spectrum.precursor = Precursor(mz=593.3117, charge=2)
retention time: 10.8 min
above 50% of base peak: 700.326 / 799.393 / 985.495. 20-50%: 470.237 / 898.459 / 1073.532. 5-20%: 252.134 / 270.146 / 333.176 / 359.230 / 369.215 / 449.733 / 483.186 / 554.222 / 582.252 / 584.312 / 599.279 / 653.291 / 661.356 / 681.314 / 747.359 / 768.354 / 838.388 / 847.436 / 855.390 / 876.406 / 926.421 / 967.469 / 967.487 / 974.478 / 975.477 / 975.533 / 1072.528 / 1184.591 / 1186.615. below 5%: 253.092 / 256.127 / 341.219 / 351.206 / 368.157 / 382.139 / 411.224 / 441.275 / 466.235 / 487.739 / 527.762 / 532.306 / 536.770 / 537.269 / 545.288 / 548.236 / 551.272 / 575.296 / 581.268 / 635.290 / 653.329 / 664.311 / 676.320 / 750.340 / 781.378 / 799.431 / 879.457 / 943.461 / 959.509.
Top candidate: LSSVVTEHDAK, high
Modified residues: none
Error: +4.3 ppm
Share of listed intensity explained: 63%
Cleavages seen: 8 of 10
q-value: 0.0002
Observed mass: 1184.609 Da
Stretches of unproven order: D9-K11
What each peak is:
799.39  y(7)
700.33  y(6)
985.50  y(9)
898.46  y(8)
470.24  y(4)
1073.53  y(10) isotope
1072.53  y(10)
599.28  y(5)
483.19  int. TEHD
582.25  y(5)-NH3
369.22  b(4)-H2O
333.18  y(3)
270.15  b(3)-H2O
449.73  y(8)++
967.49  y(9)-H2O
527.76  y(10)-H2O++
781.38  y(7)-H2O
581.27  y(5)-H2O
537.27  y(10)++ isotope
536.77  y(10)++
253.09  int. HD
368.16  int. TEH

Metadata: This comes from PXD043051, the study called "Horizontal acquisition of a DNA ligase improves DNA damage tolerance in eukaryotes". Source species: Adineta vaga. The digest was prepared with trypsin. Analysis was carried out on timsTOF Pro.